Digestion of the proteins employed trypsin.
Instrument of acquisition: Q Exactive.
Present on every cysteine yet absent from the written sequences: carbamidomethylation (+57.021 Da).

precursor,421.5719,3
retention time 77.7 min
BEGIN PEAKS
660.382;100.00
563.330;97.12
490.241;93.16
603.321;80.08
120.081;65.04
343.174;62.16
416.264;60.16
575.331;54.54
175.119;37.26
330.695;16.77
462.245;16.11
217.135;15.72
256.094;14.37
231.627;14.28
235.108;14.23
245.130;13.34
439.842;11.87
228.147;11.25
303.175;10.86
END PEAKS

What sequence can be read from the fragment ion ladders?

The precursor ion (m/z 421.5719, charge 3+) has a neutral mass of 1261.694 Da.

y-ion series, C-terminus onward, starting at 19.018 (water plus a proton):
y1 175.119: +156.101 = R
y2 303.175: +128.056 = Q
y3 416.264: +113.089 = L/I
y4 563.330: +147.066 = F
y5 660.382: +97.052 = P
Beyond the last y ion, up to the whole peptide (MH+): 602.32 = an unread stretch

We read the b series from the N-terminus, starting from a proton (1.007):
b2 228.147: +227.140 = a gap, perhaps A + R, or L/I + N, or Q + V
b3 343.174: +115.027 = D
b4 490.241: +147.067 = F
b5 603.321: +113.080 = L/I

These singly charged ions give only part of the sequence: [227.140 Da]DFLPFLQR. Any L could be I.

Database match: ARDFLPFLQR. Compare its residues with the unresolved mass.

The gap of 227.140 is AR, calculated 227.138.
Its calculated mass is 1261.693 Da, and the precursor gives 1261.694.

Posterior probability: 0.99
Assigned peaks:
660.382,y5
563.330,y4
490.241,b4
603.321,b5
120.081,immonium F
343.174,b3
416.264,y3
575.331,a5
175.119,y1
330.695,y5^2
462.245,a4
217.135,int PF-CO
245.130,int PF
228.147,b2
303.175,y2